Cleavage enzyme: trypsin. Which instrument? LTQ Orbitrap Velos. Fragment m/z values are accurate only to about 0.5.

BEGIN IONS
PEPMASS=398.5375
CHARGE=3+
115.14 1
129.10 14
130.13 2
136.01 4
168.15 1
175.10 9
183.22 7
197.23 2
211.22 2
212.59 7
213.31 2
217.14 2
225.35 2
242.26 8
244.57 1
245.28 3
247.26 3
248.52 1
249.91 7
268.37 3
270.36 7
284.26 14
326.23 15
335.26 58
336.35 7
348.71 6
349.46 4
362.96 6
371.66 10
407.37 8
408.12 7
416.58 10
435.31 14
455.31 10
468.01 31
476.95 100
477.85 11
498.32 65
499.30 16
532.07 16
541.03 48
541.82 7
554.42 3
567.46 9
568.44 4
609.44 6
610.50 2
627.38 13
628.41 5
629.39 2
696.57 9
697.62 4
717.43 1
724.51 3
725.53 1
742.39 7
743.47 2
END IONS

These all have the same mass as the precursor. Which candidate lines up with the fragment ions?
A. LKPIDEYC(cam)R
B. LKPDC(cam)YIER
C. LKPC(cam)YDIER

A (LKPIDEYC(cam)R).

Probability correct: 0.99
What each peak is: 175.10: y1; 335.26: y2; 498.32: y3; 627.38: y4; 742.39: y5; 371.66: y5^2; 476.95: y7^2; 541.03: y8^2; 242.26: b2; 567.46: b5; 284.26: b5^2; 696.57: b6; 348.71: b6^2; 468.01: y7-H2O^2; 532.07: y8-H2O^2; 225.35: b2-NH3; 499.30: y3+i; 568.44: b5+i; 628.41: y4+i; 697.62: b6+i; 743.47: y5+i